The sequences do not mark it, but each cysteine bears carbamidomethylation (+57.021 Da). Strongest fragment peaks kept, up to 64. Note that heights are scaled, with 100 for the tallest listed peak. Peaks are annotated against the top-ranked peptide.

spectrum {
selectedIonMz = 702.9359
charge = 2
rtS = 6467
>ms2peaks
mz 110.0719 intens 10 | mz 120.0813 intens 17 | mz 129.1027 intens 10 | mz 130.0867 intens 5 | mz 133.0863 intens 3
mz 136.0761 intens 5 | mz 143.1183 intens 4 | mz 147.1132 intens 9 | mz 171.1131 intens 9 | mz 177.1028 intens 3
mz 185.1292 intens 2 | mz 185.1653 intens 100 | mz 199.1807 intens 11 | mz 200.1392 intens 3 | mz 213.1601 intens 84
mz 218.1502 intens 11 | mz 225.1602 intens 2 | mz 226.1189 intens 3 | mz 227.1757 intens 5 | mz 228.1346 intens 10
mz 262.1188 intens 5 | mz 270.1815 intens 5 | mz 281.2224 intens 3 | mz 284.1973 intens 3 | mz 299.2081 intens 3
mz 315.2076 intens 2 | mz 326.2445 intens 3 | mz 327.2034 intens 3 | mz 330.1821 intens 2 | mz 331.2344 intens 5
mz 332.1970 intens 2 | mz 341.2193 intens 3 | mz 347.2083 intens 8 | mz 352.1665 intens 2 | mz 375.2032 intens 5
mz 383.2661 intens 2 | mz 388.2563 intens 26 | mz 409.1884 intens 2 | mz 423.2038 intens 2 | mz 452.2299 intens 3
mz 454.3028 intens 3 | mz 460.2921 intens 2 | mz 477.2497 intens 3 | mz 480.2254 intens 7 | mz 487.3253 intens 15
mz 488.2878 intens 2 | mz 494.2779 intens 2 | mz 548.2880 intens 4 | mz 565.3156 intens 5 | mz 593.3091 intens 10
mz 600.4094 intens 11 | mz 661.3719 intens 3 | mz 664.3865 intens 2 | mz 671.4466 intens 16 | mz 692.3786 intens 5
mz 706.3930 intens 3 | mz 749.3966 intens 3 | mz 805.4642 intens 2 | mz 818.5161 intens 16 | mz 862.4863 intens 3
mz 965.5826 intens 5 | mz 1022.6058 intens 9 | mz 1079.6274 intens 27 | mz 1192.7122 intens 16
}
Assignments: 147.1132 = y1; 218.1502 = y2; 331.2344 = y3; 388.2563 = y4; 487.3253 = y5; 600.4094 = y6; 671.4466 = y7; 818.5161 = y8; 965.5826 = y9; 1022.6058 = y10; 1079.6274 = y11; 1192.7122 = y12; 213.1601 = b2; 326.2445 = b3; 383.2661 = b4; 805.4642 = b8; 129.1027 = y1-H2O; 130.0867 = y1-NH3; 200.1392 = y2-H2O; 185.1653 = a2; 143.1183 = LG-CO internal; 171.1131 = LG internal; 185.1292 = AL internal; 199.1807 = LL-CO internal; 227.1757 = LL internal; 228.1346 = LGG internal; 262.1188 = GGF internal; 270.1815 = LVG internal; 284.1973 = LLG internal; 332.1970 = FAL internal; 341.2193 = LLGG internal; 352.1665 = GFF internal; 375.2032 = LGGF internal; 409.1884 = GGFF internal; 423.2038 = GFFA internal; 120.0813 = immonium F
What it could be:
- VLLGGFFALVGLAK	99%
Mods: none
Mass error: +2.3 ppm
Bonds covered: 12 of 13
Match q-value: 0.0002
Taxon: Homo sapiens
Stretches of unproven order: V1-L2

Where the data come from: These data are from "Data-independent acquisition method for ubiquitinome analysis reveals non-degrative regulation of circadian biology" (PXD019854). The specimen is from Homo sapiens. Sample details: strain: U2OS; material: cells; treatment: MG132 (proteasome inhibitor); dose: 10 µM; time: 4 h; medium: DMEM with 10% fetal bovine serum; extract: diGly (K-ε-GG) antibody enrichment; fraction: pool P1. Proteolytic enzyme: trypsin. The fragmentation method was HCD, and the measurements were made on Q Exactive.